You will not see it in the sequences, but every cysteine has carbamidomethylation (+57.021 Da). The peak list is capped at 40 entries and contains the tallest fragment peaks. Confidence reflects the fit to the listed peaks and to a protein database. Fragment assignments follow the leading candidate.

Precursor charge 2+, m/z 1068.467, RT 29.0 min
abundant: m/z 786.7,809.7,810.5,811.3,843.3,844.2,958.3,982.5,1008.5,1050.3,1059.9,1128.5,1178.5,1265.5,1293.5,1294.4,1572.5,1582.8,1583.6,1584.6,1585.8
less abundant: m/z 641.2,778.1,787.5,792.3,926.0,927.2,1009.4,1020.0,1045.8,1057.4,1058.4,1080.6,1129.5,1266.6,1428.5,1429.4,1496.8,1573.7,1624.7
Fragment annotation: [(641.2, "y5"), (786.7, "y14^2"), (843.3, "y7"), (844.2, "y7 M+1"), (926.0, "y16^2"), (958.3, "y8"), (982.5, "y17^2"), (1008.5, "b9"), (1009.4, "b9 M+1"), (1057.4, "y9"), (1059.9, "prec-18^2"), (1128.5, "y10"), (1129.5, "y10 M+1"), (1178.5, "b11"), (1265.5, "y11"), (1266.6, "y11 M+1"), (1293.5, "b12"), (1294.4, "b12 M+1"), (1428.5, "y12"), (1429.4, "y12 M+1"), (1572.5, "y14"), (1573.7, "y14 M+1"), (1624.7, "b15")]
Top hit: ATLYDGSYHAVDSDEMSFK
Assignment confidence: 99%
Elemental formula: C93H134N22O34S; Monoisotopic mass: 2134.9154 Da; Stretches of unproven order: A1-T2, Y4-D5, G6-S7, S13-D14, M16-K19

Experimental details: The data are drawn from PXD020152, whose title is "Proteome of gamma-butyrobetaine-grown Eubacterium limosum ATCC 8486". This one is from Eubacterium limosum. Proteolytic enzyme: trypsin. Which instrument? Orbitrap Fusion. Low-resolution MS/MS; allow 0.5 m/z on fragment masses.